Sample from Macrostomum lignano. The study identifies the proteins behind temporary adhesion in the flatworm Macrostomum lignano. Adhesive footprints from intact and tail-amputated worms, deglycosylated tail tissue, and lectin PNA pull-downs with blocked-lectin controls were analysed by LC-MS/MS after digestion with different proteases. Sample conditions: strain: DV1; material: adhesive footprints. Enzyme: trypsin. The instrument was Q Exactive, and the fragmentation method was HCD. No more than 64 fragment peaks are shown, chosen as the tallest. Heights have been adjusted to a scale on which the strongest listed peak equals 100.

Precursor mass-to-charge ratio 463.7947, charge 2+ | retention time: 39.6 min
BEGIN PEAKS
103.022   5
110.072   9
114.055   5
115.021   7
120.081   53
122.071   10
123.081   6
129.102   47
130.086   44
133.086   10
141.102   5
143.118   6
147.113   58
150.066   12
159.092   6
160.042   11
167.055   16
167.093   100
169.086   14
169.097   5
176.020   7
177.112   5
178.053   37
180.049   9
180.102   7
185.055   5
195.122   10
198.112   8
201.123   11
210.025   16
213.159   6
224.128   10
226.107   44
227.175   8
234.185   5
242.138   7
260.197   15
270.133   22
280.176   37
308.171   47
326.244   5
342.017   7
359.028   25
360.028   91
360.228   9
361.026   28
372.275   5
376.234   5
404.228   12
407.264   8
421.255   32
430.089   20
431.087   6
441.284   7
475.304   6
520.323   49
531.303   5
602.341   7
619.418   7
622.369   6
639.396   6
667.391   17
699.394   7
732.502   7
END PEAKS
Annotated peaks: 110.07 (imm H) | 120.08 (imm F) | 129.10 (y1-H2O) | 130.09 (y1-NH3) | 147.11 (y1) | 167.09 (a1) | 213.16 (internal LV) | 227.18 (internal LL) | 260.20 (y2) | 280.18 (a2) | 308.17 (b2) | 326.24 (internal LLV) | 360.23 (internal LVF) | 407.26 (y3) | 421.26 (b3) | 520.32 (b4) | 619.42 (y5) | 639.40 (a5) | 667.39 (b5) | 732.50 (y6)
Interpretation: H[Carbamidomethyl]LLVFLK 60% / [Carbamidomethyl]-HLLVFLK 30%
Observed mass: 925.575 Da